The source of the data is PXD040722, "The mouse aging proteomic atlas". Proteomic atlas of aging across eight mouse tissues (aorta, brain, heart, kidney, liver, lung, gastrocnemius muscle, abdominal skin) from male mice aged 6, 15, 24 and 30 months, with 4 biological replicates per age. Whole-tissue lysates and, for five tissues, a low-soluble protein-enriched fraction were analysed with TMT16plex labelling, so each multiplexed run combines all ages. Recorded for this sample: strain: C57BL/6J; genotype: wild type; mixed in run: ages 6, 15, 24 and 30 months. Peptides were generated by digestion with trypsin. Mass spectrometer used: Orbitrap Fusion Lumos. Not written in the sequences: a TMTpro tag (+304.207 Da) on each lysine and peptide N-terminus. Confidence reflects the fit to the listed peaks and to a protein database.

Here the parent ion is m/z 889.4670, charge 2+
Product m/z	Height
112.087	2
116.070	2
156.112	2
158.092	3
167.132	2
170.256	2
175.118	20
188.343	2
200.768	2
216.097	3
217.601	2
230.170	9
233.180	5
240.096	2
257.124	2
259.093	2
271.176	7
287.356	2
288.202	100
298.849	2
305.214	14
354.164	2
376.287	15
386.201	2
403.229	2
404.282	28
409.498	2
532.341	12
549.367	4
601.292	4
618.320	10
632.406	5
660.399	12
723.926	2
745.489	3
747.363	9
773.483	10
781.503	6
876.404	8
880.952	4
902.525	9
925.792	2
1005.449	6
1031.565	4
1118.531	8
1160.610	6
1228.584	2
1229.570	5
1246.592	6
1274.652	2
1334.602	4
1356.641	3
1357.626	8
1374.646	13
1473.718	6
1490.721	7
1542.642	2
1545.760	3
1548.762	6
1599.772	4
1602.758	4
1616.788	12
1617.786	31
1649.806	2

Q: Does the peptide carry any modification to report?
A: No modifications to list.

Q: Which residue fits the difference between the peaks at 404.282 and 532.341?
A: The match is glutamine (Q): gap 128.059, residue mass 128.059.

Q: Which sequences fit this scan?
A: VQQLEEENTDLR
Assignment confidence: 99%

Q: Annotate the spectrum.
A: 112.087: immonium R-NH3, 158.092: y1-NH3, 175.118: y1, 216.097: int(NT), 257.124: int(QQ), 259.093: int(EE), 271.176: y2-NH3, 288.202: y2, 305.214: whole tag, 376.287: a1, 386.201: y3-NH3, 403.229: y3, 404.282: b1, 532.341: b2, 601.292: y5-NH3, 618.320: y5, 632.406: a3, 660.399: b3, 745.489: a4, 747.363: y6, 773.483: b4, 876.404: y7, 880.952: precursor-NH3^2, 902.525: b5, 1005.449: y8, 1031.565: b6, 1118.531: y9, 1160.610: b7, 1228.584: y10-H2O, 1229.570: y10-NH3, 1246.592: y10, 1274.652: b8, 1356.641: y11-H2O, 1357.626: y11-NH3, 1374.646: y11, 1490.721: b10